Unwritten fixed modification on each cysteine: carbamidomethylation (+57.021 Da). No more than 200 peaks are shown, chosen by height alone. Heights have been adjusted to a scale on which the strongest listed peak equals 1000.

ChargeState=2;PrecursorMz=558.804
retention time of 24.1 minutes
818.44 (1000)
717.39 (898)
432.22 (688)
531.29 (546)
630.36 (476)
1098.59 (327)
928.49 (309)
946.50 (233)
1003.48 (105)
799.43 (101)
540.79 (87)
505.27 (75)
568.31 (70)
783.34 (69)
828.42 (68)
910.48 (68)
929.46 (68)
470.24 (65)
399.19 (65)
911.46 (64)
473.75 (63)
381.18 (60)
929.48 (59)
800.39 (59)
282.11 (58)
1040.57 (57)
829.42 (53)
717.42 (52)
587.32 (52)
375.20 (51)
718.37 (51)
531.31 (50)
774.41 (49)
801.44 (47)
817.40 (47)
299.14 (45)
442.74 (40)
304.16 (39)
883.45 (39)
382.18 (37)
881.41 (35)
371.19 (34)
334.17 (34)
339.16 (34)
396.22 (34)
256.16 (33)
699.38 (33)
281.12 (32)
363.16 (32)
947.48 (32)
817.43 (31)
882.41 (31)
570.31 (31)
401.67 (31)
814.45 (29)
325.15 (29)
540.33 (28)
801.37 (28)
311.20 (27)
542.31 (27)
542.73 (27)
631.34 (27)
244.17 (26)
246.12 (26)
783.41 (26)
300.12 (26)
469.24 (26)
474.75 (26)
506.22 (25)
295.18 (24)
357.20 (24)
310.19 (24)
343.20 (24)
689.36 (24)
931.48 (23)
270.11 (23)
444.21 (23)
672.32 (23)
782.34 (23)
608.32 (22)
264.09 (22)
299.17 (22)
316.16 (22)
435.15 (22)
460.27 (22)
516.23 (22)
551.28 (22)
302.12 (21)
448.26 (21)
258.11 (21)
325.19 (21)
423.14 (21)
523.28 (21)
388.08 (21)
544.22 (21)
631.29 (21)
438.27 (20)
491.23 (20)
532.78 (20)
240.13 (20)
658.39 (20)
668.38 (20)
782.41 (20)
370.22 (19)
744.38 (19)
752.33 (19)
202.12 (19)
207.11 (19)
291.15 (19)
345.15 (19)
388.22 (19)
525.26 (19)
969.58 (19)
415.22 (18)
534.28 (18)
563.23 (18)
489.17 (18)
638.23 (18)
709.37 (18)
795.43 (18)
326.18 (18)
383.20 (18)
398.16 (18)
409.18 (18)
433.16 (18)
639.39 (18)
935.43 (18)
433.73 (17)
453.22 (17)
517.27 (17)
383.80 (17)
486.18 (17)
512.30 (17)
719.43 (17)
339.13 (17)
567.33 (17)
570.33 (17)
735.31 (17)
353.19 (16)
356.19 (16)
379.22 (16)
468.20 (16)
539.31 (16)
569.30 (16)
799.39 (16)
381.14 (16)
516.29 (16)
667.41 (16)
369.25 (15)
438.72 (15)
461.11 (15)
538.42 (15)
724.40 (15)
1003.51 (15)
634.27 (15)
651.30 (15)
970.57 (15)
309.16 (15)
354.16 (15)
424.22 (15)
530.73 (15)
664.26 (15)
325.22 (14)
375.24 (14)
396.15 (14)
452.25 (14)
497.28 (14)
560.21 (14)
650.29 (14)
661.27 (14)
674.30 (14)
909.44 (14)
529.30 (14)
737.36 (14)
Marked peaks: 258.11 = internal-GAE, 299.17 = b3, 304.16 = y2, 325.19 = internal-LQT-H2O, 343.20 = internal-LQT, 375.20 = y3, 432.22 = y4, 469.24 = b5-H2O, 473.75 = y9^2+, 531.29 = y5, 568.31 = b6-H2O, 569.30 = b6-NH3, 630.36 = y6, 699.38 = y7-H2O, 717.39 = y7, 724.40 = b8-H2O, 795.43 = b9-H2O, 818.44 = y8, 928.49 = y9-H2O, 929.46 = y9-NH3, 929.48 = y9-H2O 13C, 946.50 = y9
Peptide matches: {"GLQTSVVGAER": "almost certain, 99%"}
Mods: none | Chemical formula: C46H81N15O17 | Cleavages seen: 8 of 10

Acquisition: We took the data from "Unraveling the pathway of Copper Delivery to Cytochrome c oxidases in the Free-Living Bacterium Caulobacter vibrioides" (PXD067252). The sample under study is from Caulobacter vibrioides NA1000. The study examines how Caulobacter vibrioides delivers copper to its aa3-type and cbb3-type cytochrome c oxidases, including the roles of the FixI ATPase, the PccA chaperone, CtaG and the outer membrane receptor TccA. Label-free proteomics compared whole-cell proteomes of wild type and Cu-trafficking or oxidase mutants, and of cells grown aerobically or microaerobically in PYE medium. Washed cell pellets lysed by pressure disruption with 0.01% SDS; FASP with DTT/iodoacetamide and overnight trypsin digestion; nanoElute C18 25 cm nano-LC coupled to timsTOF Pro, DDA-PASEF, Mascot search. Sample conditions: strain: NA1000; material: whole cells. Digestion: trypsin. The measurements were made on timsTOF Pro.